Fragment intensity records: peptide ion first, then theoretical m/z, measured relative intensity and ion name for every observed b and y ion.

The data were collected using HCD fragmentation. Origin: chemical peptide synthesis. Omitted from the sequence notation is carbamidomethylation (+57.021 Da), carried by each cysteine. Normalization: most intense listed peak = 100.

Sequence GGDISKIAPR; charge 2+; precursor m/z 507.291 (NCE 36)
(115.050,6) "b2";
(175.119,11) "y1";
(230.077,40) "b3";
(272.172,14) "y2";
(292.698,5) "y5 2+";
(336.214,8) "y6 2+";
(343.161,4) "b4";
(343.209,28) "y3";
(392.756,5) "y7 2+";
(430.193,5) "b5";
(450.269,3) "y8 2+";
(456.293,54) "y4";
(478.780,3) "y9 2+";
(558.288,1) "b6";
(584.388,34) "y5";
(671.420,100) "y6";
(742.409,2) "b8";
(784.504,9) "y7";
(899.531,2) "y8"

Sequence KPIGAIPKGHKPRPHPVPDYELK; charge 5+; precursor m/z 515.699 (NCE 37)
(147.113,33) "y1";
(226.155,34) "b2";
(260.197,40) "y2";
(339.239,8) "b3";
(382.695,31) "y6 2+";
(389.239,8) "y3";
(396.261,4) "b4";
(467.298,41) "b5";
(500.309,6) "b10 2+";
(538.995,40) "b15 3+";
(552.303,35) "y4";
(564.356,6) "b11 2+";
(580.382,17) "b6";
(633.351,4) "y16 3+";
(665.702,12) "y17 3+";
(667.330,23) "y5";
(675.062,3) "b19 3+";
(724.388,7) "y12 2+";
(746.083,5) "y20 3+";
(764.383,100) "y6";
(788.436,3) "y13 2+";
(807.989,6) "b15 2+";
(863.451,6) "y7";
(885.476,7) "y15 2+";
(998.050,7) "y17 2+"

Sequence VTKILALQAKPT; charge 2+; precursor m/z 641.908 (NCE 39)
(120.066,2) "y1";
(201.123,8) "b2";
(217.118,100) "y2";
(329.218,10) "b3";
(345.213,13) "y3";
(416.250,4) "y4";
(442.302,25) "b4";
(541.850,1) "y10 2+";
(544.309,2) "y5";
(555.386,5) "b5";
(626.424,8) "b6";
(657.393,3) "y6";
(728.430,3) "y7";
(739.508,3) "b7";
(841.514,5) "y8";
(867.566,1) "b8";
(938.603,1) "b9";
(954.598,2) "y9";
(1082.693,1) "y10"

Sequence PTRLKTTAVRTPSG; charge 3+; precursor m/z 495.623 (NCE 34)
(163.071,11) "y2";
(199.108,31) "b2";
(260.124,18) "y3";
(298.698,36) "b5 2+";
(344.193,8) "y7 2+";
(349.221,17) "b6 2+";
(355.209,16) "b3";
(435.264,10) "b8 2+";
(445.241,11) "y9 2+";
(517.273,35) "y5";
(562.849,11) "b10 2+";
(596.388,61) "b5";
(613.372,10) "b11 2+";
(616.341,74) "y6";
(687.378,100) "y7";
(694.404,65) "y13 2+";
(788.426,64) "y8";
(889.474,17) "y9"

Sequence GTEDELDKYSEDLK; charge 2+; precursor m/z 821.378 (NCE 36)
(147.113,84) "y1";
(159.076,26) "b2";
(260.197,100) "y2";
(288.119,6) "b3";
(375.224,21) "y3";
(403.146,22) "b4";
(499.245,2) "y8 2+";
(504.266,11) "y4";
(532.189,13) "b5";
(555.787,2) "y9 2+";
(591.298,47) "y5";
(645.273,3) "b6";
(677.822,8) "y11 2+";
(754.362,52) "y6";
(760.300,7) "b7";
(882.457,40) "y7";
(997.484,53) "y8";
(1051.458,19) "b9";
(1110.568,29) "y9";
(1239.610,9) "y10";
(1354.637,10) "y11";
(1382.559,11) "b12"